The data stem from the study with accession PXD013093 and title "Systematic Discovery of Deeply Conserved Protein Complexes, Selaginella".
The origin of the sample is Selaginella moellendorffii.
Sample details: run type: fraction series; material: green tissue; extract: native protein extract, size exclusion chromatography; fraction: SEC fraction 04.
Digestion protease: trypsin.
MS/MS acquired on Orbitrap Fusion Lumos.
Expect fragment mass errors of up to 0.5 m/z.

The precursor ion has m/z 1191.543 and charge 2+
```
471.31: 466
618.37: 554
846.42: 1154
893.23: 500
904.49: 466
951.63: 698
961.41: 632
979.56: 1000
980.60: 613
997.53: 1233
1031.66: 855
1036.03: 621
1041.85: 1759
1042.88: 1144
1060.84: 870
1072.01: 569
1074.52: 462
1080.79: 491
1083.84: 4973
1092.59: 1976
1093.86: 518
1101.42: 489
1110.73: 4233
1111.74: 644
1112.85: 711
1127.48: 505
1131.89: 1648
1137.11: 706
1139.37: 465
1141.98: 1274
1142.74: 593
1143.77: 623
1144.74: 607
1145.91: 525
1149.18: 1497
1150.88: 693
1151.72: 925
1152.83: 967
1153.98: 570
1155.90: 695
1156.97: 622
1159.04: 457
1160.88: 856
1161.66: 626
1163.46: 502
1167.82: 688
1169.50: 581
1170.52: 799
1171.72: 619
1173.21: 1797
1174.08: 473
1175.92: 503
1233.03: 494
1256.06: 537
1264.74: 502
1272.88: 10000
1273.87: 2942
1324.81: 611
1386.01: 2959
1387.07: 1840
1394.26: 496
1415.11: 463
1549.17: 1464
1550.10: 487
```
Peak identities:
| m/z | ion |
|---|---|
| 1272.88 | y11 |
| 1083.84 | y18++ |
| 1110.73 | b9 |
| 1386.01 | y12 |
| 1273.87 | y11 13C |
| 1092.59 | b9-H2O |
| 1387.07 | y12 13C |
| 1549.17 | y13 |
| 997.53 | b8 |
| 846.42 | y7 |
| 979.56 | b8-H2O |
| 1060.84 | y9 |
| 1111.74 | b9 13C |
| 980.60 | b8-H2O 13C |
| 618.37 | y5 |
| 1175.92 | y10 |
| 1550.10 | y13 13C |
Proposed sequence: SEPEEDFYLPDTIDITNNNR
Certainty: probable, 90%
Chemical formula: C102H152N26O40; Calculated mass: 2381.0659 Da; Intensity explained: 53%; Bonds covered: 8 of 19; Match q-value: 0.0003; From protein: Rab family GTPase (Rab7-1, D8RRT7); Protein positions: 179-198; Taxon: Selaginella moellendorffii; Stretches of unproven order: S1-E2, P3-F7, T12-I13, D14-I15, T16-R20